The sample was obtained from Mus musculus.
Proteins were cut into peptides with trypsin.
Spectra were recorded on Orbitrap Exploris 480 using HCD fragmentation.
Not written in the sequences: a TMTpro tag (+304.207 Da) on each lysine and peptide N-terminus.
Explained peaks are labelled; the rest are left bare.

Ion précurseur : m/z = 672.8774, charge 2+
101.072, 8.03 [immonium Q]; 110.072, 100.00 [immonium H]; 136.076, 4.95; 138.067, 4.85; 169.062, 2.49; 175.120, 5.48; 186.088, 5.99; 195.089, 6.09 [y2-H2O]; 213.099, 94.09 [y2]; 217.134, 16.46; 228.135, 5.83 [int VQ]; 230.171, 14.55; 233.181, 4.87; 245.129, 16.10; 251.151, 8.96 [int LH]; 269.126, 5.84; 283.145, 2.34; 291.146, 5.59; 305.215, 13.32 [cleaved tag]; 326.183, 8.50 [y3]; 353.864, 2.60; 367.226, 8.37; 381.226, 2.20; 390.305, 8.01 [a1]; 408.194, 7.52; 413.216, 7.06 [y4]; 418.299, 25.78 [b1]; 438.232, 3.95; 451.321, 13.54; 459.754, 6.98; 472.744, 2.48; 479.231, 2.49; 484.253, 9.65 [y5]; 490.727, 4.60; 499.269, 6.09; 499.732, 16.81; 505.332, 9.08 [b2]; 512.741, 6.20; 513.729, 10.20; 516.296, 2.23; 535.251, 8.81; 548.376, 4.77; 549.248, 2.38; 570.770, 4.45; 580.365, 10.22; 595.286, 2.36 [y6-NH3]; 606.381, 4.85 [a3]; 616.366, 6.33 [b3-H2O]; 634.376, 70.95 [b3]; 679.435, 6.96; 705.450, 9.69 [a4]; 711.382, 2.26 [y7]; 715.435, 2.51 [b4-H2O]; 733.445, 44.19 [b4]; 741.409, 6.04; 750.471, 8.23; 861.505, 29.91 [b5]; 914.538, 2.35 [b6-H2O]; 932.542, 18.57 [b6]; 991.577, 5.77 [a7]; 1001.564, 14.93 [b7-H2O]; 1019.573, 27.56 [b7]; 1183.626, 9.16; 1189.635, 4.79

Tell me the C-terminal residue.
G (glycine).

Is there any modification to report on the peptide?
No modification to report.

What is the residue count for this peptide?
The peptide is 10 residues long.

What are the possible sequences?
LSEVQASLHG - secure, 99%

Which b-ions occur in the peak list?
b1, b2, b3, b4, b5, b6 and b7.

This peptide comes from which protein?
DnaJ homolog subfamily B member 12 (Dnajb12, Q9QYI4), residues 367 to 376.